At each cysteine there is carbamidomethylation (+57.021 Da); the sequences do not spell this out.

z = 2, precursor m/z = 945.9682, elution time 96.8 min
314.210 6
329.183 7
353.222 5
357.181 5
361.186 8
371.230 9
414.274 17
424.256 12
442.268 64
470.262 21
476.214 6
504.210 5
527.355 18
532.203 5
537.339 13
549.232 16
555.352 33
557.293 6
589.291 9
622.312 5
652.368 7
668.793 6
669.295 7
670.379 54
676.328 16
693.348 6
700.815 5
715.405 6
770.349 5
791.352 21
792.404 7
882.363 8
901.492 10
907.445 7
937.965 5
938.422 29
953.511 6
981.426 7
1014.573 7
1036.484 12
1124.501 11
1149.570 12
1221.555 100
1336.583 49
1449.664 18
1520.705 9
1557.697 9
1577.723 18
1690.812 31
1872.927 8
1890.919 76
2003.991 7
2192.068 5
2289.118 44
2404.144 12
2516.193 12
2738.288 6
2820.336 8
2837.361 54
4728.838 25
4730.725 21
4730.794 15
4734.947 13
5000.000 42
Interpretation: SLLGAIDPWFDSLDDRA 0.99
Modified residues: none; Chemical formula: C85H127N21O28; Calculated mass: 1889.9159 Da; Explained intensity: 60%; Backbone bonds with an ion: 13 of 16; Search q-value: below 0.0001; Observed mass: 1889.922 Da
Peak labels: y3 = 361.186, y4 = 476.214, y5 = 589.291, y6 = 676.328, y7 = 791.352, y8 = 938.422, y9 = 1124.501, y10 = 1221.555, y11 = 1336.583, y11^2+ = 668.793, y12 = 1449.664, y13 = 1520.705, y14 = 1577.723, y15 = 1690.812, b3 = 314.210, b4 = 371.230, b5 = 442.268, b6 = 555.352, b7 = 670.379, b9 = 953.511, b4-H2O = 353.222, b5-H2O = 424.256, b6-H2O = 537.339, b7-H2O = 652.368, a5 = 414.274, a6 = 527.355, p = 1890.919, internal GAID = 357.181, y11^2+ isotope = 669.295

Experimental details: Sample from Adineta vaga. Conditions of this sample: material: whole animal soluble protein extract. Proteins were digested with trypsin. The instrument was timsTOF Pro.